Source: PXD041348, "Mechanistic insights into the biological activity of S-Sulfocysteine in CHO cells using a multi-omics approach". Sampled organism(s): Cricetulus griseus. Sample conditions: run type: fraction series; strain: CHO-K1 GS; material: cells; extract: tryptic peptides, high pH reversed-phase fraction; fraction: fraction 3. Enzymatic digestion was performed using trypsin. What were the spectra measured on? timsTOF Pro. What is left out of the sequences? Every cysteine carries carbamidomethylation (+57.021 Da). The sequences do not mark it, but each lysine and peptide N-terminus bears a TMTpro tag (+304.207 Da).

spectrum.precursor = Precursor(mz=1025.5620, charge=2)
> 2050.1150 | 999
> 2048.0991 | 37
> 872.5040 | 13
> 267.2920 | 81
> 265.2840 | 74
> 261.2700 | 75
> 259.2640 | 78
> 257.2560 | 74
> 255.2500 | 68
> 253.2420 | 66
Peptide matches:
1. IDGNLVIRPYTPVSSD | 60%
2. another sequence or form | 40%
Precursor neutral mass: 2049.109 Da
Peak identities:
* 2050.1150 = precursor